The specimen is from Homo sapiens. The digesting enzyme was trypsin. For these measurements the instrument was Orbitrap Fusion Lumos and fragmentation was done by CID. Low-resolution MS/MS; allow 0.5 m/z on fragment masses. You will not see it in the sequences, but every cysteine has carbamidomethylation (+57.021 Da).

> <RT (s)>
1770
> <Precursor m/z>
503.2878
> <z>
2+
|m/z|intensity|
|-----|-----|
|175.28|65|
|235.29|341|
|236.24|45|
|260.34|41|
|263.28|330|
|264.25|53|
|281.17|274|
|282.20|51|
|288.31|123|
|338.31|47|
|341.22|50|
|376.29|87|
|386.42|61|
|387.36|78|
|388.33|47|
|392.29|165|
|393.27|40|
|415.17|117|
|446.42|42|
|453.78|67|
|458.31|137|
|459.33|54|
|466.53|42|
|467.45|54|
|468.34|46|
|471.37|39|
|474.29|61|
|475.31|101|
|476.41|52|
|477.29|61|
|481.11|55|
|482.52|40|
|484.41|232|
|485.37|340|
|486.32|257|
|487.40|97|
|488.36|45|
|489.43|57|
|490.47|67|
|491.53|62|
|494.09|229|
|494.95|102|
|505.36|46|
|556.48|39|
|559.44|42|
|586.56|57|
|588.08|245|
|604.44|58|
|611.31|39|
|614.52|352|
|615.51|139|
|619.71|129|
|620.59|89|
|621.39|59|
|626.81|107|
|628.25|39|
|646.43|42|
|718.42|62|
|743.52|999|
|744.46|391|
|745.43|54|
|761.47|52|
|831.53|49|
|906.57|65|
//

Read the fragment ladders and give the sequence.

In neutral form, the 2+ precursor at m/z 503.2878 has a mass of 1004.561 Da.

y series, reading in from the C-terminus, initial value water plus a proton (19.018):
y1 175.28: +156.26 = R
y2 288.31: +113.03 = L/I
y3 387.36: +99.05 = V
y5 614.52: +227.16 = a gap consistent with A + R, or K/Q + V, or L/I + N
y6 743.52: +129.00 = E
y7 906.57: +163.05 = Y
Last y ion to whole peptide (MH+): 99.00 = V

b ions: N-terminus first, starting mass one proton (1.007):
b2 263.28: +262.27 = a gap consistent with D + F, or D + M(+15.99), or M + M, or V + Y
b3 392.29: +129.01 = E
b4 505.36: +113.07 = L/I
b6 718.42: +213.06 = a gap consistent with G + R, or N + V
b7 831.53: +113.11 = L/I
From: last b ion; to: whole peptide (MH+ - H2O); difference: 156.03 = R

Between the cleavages of b 505.36 and y 387.36, by the precursor mass: 113.86 = N

The spectrum matches VYEINVLR, whose calculated mass is 1004.565 Da. These steps cannot tell L from I.

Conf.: high, 99%
Explained peaks: 175.28 -> y_1 | 235.29 -> a_2 | 263.28 -> b_2 | 288.31 -> y_2 | 387.36 -> y_3 | 392.29 -> b_3 | 393.27 -> b_3 M+1 | 484.41 -> y_4-NH3 | 505.36 -> b_4 | 614.52 -> y_5 | 615.51 -> y_5 M+1 | 718.42 -> b_6 | 743.52 -> y_6 | 744.46 -> y_6 M+1 | 831.53 -> b_7 | 906.57 -> y_7